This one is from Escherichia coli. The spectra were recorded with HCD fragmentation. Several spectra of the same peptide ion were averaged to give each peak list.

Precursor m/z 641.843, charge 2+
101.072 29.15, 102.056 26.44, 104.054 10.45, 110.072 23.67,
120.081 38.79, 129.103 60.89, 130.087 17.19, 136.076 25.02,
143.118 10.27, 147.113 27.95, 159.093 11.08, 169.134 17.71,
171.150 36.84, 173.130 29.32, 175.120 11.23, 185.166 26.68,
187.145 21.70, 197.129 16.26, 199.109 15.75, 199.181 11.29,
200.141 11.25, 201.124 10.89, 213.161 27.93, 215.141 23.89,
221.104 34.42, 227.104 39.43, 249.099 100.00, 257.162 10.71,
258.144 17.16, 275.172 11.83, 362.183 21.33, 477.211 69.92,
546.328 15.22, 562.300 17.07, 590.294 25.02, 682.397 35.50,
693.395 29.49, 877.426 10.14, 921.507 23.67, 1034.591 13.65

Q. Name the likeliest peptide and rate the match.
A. Q[Gln->pyro-Glu]HLDIFSALQK (prob. 99%)

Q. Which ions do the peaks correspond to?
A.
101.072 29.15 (imm. Q), 102.056 26.44 (n/a), 104.054 10.45 (n/a), 110.072 23.67 (imm. H),
120.081 38.79 (imm. F), 129.103 60.89 (y1-H2O), 130.087 17.19 (y1-NH3), 136.076 25.02 (n/a),
143.118 10.27 (n/a), 147.113 27.95 (y1), 159.093 11.08 (n/a), 169.134 17.71 (n/a),
171.150 36.84 (n/a), 173.130 29.32 (n/a), 175.120 11.23 (n/a), 185.166 26.68 (n/a),
187.145 21.70 (n/a), 197.129 16.26 (n/a), 199.109 15.75 (n/a), 199.181 11.29 (n/a),
200.141 11.25 (n/a), 201.124 10.89 (n/a), 213.161 27.93 (n/a), 215.141 23.89 (n/a),
221.104 34.42 (a2), 227.104 39.43 (n/a), 249.099 100.00 (b2), 257.162 10.71 (y2-H2O),
258.144 17.16 (y2-NH3), 275.172 11.83 (y2), 362.183 21.33 (b3), 477.211 69.92 (b4),
546.328 15.22 (y5), 562.300 17.07 (a5), 590.294 25.02 (b5), 682.397 35.50 (n/a),
693.395 29.49 (y6), 877.426 10.14 (b8-H2O), 921.507 23.67 (y8), 1034.591 13.65 (y9)

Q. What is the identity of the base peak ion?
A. That peak, m/z 249.099, is b2: the first 2 residues (QH), charge 1+.

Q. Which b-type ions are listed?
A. b2, b3, b4 and b5.

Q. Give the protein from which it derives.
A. HTH-type transcriptional repressor RspR (rspR, P0ACM2), residues 183 to 193.